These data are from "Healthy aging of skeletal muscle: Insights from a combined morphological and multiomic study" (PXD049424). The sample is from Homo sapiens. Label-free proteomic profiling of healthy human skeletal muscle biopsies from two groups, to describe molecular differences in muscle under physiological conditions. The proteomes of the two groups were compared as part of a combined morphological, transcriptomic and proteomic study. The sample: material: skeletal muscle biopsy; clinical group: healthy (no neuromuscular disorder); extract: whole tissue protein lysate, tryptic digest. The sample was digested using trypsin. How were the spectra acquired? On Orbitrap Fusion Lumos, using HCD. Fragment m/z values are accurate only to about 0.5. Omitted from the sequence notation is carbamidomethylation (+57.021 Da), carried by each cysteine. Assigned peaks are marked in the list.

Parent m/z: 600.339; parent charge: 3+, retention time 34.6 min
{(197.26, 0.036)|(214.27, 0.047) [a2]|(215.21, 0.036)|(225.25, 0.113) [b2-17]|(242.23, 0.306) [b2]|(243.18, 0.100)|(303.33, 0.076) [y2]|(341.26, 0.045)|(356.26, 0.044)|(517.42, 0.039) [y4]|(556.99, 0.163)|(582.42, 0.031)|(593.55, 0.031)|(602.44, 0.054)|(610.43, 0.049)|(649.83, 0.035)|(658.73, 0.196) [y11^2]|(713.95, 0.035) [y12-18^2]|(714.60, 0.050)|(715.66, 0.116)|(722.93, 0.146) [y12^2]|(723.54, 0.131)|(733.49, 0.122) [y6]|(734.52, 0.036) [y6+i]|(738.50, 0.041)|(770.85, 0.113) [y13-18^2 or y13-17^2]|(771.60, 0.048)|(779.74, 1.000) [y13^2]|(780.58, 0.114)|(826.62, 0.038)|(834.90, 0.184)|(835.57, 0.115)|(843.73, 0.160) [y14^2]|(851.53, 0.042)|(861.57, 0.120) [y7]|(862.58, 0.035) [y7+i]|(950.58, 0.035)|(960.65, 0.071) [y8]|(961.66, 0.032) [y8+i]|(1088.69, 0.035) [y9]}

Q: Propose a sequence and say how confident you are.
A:
  IQLELNQVKSEVDRK, almost certain, 99%

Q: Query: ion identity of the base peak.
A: Assignment for m/z 779.74: y13^2, i.e. the last 13 residues (LELNQVKSEVDRK), charge 2+.

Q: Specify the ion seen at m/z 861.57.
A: m/z 861.57 is y7: the last 7 residues (KSEVDRK), charge 1+.